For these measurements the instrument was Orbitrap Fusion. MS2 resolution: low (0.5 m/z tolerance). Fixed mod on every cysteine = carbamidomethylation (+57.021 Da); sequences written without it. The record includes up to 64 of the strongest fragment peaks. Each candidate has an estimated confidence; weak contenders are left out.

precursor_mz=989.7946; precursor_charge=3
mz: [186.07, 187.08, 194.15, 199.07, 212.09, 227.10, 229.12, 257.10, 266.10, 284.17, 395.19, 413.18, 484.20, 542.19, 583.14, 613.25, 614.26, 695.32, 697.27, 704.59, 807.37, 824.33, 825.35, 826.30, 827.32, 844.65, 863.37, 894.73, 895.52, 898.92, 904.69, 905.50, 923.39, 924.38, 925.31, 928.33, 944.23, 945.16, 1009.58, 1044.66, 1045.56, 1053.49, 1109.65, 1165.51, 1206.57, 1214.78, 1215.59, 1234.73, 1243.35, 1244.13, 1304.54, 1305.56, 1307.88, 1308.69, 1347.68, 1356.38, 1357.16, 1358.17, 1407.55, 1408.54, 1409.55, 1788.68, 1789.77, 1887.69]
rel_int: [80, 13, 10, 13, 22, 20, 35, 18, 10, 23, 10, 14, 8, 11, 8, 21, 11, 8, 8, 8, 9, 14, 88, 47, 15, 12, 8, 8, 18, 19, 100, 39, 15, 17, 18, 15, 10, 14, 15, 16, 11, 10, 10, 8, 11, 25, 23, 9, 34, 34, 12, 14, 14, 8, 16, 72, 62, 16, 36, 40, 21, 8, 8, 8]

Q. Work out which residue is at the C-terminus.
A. Lysine, symbol K.

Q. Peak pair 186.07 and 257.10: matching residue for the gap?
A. A residue mass of 71.04, that of alanine (A), matches the observed gap of 71.03.

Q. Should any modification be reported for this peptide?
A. Yep: a heavy SILAC label on K17 and a heavy SILAC label on K29.

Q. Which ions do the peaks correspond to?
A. 284.17 (y2) | 413.18 (y3) | 542.19 (y4) | 613.25 (y5) | 825.35 (y7) | 924.38 (y8) | 1053.49 (y9) | 1407.55 (y12) | 844.65 (y15(2+)) | 1788.68 (y16) | 894.73 (y16(2+)) | 1044.66 (y19(2+)) | 1214.78 (y22(2+)) | 1243.35 (y23(2+)) | 1307.88 (y24(2+)) | 1356.38 (y25(2+)) | 904.69 (y25(3+)) | 928.33 (y26(3+)) | 186.07 (b3) | 257.10 (b4) | 266.10 (y2-H2O) | 395.19 (y3-H2O) | 807.37 (y7-H2O) | 695.32 (y12-H2O(2+)) | 863.37 (b10-NH3) | 229.12 (a4) | 923.39 (a11) | 614.26 (y5+i) | 826.30 (y7+i) | 1789.77 (y16+i)

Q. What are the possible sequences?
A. GGAAPEGPNEAEVTSGK[+8.0142]PEQEVPDAEEEK[+8.0142]
Confidence: very high